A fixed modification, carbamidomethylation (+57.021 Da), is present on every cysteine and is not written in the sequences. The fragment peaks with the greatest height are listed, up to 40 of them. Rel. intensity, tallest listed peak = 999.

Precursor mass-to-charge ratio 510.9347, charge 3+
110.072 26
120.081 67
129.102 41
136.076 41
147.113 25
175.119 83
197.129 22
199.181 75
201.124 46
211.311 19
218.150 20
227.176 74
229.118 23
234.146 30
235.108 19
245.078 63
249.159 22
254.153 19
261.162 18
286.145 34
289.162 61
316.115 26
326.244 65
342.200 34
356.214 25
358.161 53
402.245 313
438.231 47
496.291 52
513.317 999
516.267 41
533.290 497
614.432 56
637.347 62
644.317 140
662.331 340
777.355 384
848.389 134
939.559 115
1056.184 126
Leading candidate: LLVLDEADEMLNR
Assignment confidence: 0.99
Monoisotopic mass: 1529.7759 Da | Mass error: +4.1 ppm | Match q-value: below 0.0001 | Protein: RNA helicase (BN1205_077710, B9PLI2) | Protein's organism: Toxoplasma gondii | Observed mass: 1529.782 Da
Labelled peaks:
175.119  y1
199.181  a2
201.124  internal LD-28
227.176  b2
229.118  internal LD
245.078  internal DE
289.162  y2
316.115  internal DEA
326.244  b3
358.161  internal LDE
402.245  y3
516.267  y4-17
533.290  y4
644.317  y5-18
662.331  y5
777.355  y6
848.389  y7

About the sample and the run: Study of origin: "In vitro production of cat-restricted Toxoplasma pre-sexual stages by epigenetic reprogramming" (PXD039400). The study covers Homo sapiens and Toxoplasma gondii RH. Experimental condition: strain: RH AP2XII-1 mAID / AP2XI-2 mAID; material: infected human foreskin fibroblast cells; genotype: AP2XII-1 and AP2XI-2 conditional double knockdown (auxin-inducible degron); treatment: indole-3-acetic acid (AP2 depletion); time: 48 h; medium: DMEM with 10% fetal bovine serum. Proteins were cut into peptides with trypsin. Spectra from Q Exactive HF.